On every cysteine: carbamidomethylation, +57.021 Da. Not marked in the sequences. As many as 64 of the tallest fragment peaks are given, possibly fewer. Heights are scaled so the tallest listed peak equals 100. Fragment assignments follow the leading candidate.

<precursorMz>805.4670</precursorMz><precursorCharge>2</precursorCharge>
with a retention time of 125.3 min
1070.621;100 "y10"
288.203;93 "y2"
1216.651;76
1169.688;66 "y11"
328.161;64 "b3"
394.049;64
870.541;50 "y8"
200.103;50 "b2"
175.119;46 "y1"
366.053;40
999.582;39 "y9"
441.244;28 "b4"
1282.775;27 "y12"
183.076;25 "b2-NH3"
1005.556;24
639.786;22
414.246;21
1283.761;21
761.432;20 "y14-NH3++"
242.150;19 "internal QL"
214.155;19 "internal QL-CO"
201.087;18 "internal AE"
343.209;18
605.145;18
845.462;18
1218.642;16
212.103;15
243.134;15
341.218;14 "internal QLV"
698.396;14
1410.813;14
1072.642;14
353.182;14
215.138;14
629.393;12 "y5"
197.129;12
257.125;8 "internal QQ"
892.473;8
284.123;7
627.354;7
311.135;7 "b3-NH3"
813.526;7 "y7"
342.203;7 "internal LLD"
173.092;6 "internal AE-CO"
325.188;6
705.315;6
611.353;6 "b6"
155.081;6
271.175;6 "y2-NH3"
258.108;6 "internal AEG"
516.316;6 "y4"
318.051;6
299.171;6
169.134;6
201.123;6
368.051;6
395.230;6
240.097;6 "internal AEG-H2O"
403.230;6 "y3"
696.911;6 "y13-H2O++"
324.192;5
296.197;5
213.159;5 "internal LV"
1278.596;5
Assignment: AQQLVAEGALLLDLR [0.99]
Modified residues: none; Formula: C71H124N20O22; Calculated monoisotopic mass: 1608.9199 Da; Mass error: -0.3 ppm; Protein's organism: Ruegeria pomeroyi; Precursor neutral mass: 1608.919 Da; Residues the ladder does not order: A1-Q2, A9-L10

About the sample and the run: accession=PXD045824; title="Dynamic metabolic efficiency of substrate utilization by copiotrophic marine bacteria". Species in the dataset: Alteromonas macleodii and Ruegeria pomeroyi DSS-3. Experimental condition: strain: DSS-3; material: cells; medium: acetate. The protease here was trypsin. Instrument used: Orbitrap Fusion.